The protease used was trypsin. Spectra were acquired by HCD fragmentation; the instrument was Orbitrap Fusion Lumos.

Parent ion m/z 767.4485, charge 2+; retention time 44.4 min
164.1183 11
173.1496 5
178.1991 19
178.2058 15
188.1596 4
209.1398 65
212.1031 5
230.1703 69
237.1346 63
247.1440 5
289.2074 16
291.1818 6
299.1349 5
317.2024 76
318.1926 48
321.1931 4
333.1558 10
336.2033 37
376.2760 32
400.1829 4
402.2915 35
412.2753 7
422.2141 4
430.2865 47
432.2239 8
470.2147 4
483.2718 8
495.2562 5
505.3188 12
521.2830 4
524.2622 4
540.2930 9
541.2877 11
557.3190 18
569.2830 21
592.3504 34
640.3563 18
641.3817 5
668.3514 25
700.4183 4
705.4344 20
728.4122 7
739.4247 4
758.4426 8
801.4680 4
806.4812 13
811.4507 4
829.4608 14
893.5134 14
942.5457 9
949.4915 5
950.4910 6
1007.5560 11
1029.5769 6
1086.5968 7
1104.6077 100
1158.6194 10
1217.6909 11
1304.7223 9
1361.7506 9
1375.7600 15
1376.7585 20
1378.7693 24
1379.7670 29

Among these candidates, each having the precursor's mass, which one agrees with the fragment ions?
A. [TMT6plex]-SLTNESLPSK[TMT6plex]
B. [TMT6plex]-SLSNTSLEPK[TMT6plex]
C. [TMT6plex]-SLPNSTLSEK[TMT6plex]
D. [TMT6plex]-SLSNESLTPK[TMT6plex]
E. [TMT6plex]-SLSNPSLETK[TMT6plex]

Result: C, [TMT6plex]-SLPNSTLSEK[TMT6plex]. Series b and y, matched ions: 6 for A, 6 for B, 17 for C, 6 for D and 8 for E.

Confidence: 99%
Peak identities:
1104.61: y8
317.20: b1
230.17: cleaved tag
430.29: b2
402.29: a2
592.35: y3
376.28: y1
705.43: y4
289.21: a1
893.51: y6
829.46: b6
806.48: y5
505.32: y2
1007.56: y7
1217.69: y9
1158.62: b9
942.55: b7
758.44: prec-H2O(2+)
728.41: b5
1086.60: y8-H2O
412.28: b2-H2O
1029.58: b8
641.38: b4
212.10: int(PN)
299.13: int(PNS)
801.47: a6
811.45: b6-H2O
700.42: a5
400.18: int(PNST)